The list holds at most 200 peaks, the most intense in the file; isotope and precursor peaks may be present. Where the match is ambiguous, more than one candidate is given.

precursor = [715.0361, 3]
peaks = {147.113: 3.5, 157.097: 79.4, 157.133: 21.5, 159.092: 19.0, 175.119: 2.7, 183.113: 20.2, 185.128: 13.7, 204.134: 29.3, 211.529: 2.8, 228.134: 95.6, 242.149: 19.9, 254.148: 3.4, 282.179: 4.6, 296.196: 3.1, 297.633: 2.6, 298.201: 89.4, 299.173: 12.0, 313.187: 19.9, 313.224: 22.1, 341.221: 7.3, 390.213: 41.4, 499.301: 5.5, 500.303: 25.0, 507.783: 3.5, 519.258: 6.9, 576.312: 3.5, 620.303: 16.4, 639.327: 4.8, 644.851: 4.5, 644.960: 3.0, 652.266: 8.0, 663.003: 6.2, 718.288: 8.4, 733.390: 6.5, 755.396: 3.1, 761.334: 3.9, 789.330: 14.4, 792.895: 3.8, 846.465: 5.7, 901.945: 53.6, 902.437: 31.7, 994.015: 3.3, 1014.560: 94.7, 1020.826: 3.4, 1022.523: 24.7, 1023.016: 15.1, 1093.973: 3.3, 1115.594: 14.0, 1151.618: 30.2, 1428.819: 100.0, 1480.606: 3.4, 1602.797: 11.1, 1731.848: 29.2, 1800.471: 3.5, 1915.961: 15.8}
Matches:
#1 VGALAEEQGHHPALLTEWGK - 0.99
Chemical formula: C96H147N27O29; Calculated monoisotopic mass: 2142.0858 Da; Share of listed intensity explained: 66%; Bond coverage: 16 of 19; Observed mass: 2142.086 Da; Residues the ladder does not order: E7-G9, P12-A13
Assigned peaks: 147.113 = y1, 157.097 = b2, 157.133 = int(AL-CO), 159.092 = immonium W, 185.128 = int(AL), 204.134 = y2, 228.134 = b3, 242.149 = int(GAL), 282.179 = int(PAL), 313.187 = int(GALA), 313.224 = a4, 341.221 = b4, 390.213 = y3, 507.783 = y9^2, 519.258 = y4, 576.312 = y10^2, 620.303 = y5, 639.327 = y17^3, 644.851 = y11^2, 663.003 = y18^3, 733.390 = y6, 792.895 = y14-H2O^2, 846.465 = y7, 901.945 = y16^2, 994.015 = y18^2, 1014.560 = y9, 1022.523 = y19^2, 1023.016 = y19^2 isotope, 1151.618 = y10, 1602.797 = y14, 1731.848 = y15, 1915.961 = y17

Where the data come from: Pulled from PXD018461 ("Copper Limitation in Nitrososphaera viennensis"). The biological source of the sample is Nitrososphaera viennensis EN76. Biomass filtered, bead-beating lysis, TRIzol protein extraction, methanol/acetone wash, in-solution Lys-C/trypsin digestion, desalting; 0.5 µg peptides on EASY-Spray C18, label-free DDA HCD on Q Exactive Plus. Sample conditions: strain: EN76; material: cells; treatment: copper limitation (TETA chelator); time: 13 days; extract: TRIzol protein extract. The enzyme used for digestion was trypsin. MS used: Q Exactive Plus. These are deconvoluted peaks, so an ion of higher charge, the precursor included, can appear at its 1+ m/z.